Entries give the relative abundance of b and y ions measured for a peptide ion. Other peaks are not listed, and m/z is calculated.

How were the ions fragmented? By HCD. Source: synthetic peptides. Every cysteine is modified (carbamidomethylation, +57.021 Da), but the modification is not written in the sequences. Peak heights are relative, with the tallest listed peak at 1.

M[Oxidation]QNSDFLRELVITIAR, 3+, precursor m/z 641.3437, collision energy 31
#1 175.119 0.09 y1
#2 246.156 0.02 y2
#3 276.101 0.14 b2
#4 287.190 0.01 y5++
#5 359.240 0.05 y3
#6 460.288 0.21 y4
#7 535.838 0.08 y9++
#8 569.253 0.07 b9++
#9 573.372 0.34 y5
#10 592.380 0.07 y10++
#11 625.795 0.02 b10++
#12 665.914 0.28 y11++
#13 672.440 0.17 y6
#14 723.427 0.12 y12++
#15 766.943 0.42 y13++
#16 785.524 0.02 y7
#17 823.965 1.00 y14++
#18 887.994 0.18 y15++
#19 914.567 0.05 y8

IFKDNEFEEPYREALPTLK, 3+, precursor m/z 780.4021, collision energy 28
#1 147.113 0.38 y1
#2 260.197 0.13 y2
#3 261.160 0.24 b2
#4 458.297 0.30 y4
#5 658.864 0.21 y11++
#6 796.920 0.17 y13++
#7 861.441 0.23 y14++
#8 918.462 0.63 y15++
#9 941.455 0.26 b15++
#10 975.976 0.76 y16++
#11 1023.478 0.21 b8
#12 1040.023 0.71 y17++
#13 1040.505 1.00 b17++
#14 1113.557 0.31 y18++

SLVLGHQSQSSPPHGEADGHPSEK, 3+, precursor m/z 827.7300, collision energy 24
#1 201.123 0.27 b2
#2 300.192 0.38 b3
#3 413.276 0.06 b4
#4 460.240 0.40 y4
#5 607.356 0.11 b6
#6 630.784 0.04 y12++
#7 654.321 0.27 y6
#8 679.310 1.00 y13++
#9 722.826 0.08 y14++
#10 735.415 0.10 b7
#11 766.342 0.06 y15++
#12 769.348 0.05 y7
#13 821.403 0.11 b16++
#14 840.385 0.04 y8
#15 873.888 0.14 y17++
#16 914.435 0.32 b18++
#17 937.917 0.17 y18++
#18 950.505 0.04 b9
#19 969.427 0.06 y9
#20 1006.446 0.18 y19++
#21 1011.475 0.40 b20++
#22 1026.449 0.17 y10
#23 1034.957 0.59 y20++
#24 1091.499 0.30 y21++
#25 1103.517 0.04 b22++
#26 1124.569 0.29 b11
#27 1141.033 0.10 y22++
#28 1163.508 0.05 y11
#29 1260.560 0.09 y12
#30 1357.613 0.06 y13

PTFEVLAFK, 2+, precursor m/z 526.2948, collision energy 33
#1 147.113 0.39 y1
#2 199.108 0.57 b2
#3 294.181 0.38 y2
#4 346.176 0.04 b3
#5 365.218 0.37 y3
#6 475.219 0.22 b4
#7 478.302 0.33 y4
#8 574.287 0.18 b5
#9 577.371 0.30 y5
#10 687.371 0.09 b6
#11 706.413 0.36 y6
#12 758.408 0.08 b7
#13 853.482 0.93 y7
#14 954.529 1.00 y8

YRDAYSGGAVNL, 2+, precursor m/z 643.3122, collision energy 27
#1 132.102 0.06 y1
#2 246.145 0.73 y2
#3 320.172 0.02 b2
#4 345.213 0.09 y3
#5 407.180 0.01 b7++
#6 416.250 0.01 y4
#7 435.199 0.02 b3
#8 435.691 0.09 b8++
#9 471.209 0.27 b9++
#10 473.272 0.01 y5
#11 506.236 0.04 b4
#12 520.743 0.12 b10++
#13 530.293 0.01 y6
#14 577.765 0.08 b11++
#15 617.325 0.02 y7
#16 669.299 0.16 b5
#17 756.331 0.10 b6
#18 780.389 0.01 y8
#19 813.353 0.07 b7
#20 870.374 0.23 b8
#21 941.411 1.00 b9
#22 1040.480 0.98 b10
#23 1154.522 0.10 b11

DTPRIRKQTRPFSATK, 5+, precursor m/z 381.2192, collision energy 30
#1 147.113 1.00 y1
#2 217.082 0.21 b2
#3 248.160 0.33 y2
#4 319.198 0.21 y3
#5 366.212 0.16 b9+++
#6 370.214 0.13 b6++
#7 406.230 0.16 y4
#8 418.246 0.56 b10+++
#9 478.284 0.11 y12+++
#10 499.620 0.37 b12+++

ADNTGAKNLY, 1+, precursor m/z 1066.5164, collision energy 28
#1 402.162 0.04 b4
#2 409.208 0.04 y3
#3 459.183 0.05 b5
#4 530.221 0.21 b6
#5 537.303 0.47 y4
#6 608.340 0.15 y5
#7 658.315 0.30 b7
#8 665.362 0.16 y6
#9 766.409 0.11 y7
#10 772.358 0.58 b8
#11 880.452 0.26 y8
#12 885.442 1.00 b9
#13 995.479 0.04 y9

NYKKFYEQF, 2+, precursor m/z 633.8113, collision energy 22
#1 166.086 0.12 y1
#2 278.114 0.32 b2
#3 294.145 0.30 y2
#4 406.208 0.05 b3
#5 423.187 0.08 y3
#6 487.243 0.09 b7++
#7 495.258 0.13 y7++
#8 551.272 1.00 b8++
#9 576.790 0.26 y8++
#10 586.251 0.08 y4
#11 681.372 0.16 b5
#12 733.319 0.07 y5
#13 844.435 0.22 b6
#14 861.414 0.36 y6
#15 973.478 0.43 b7
#16 989.509 0.56 y7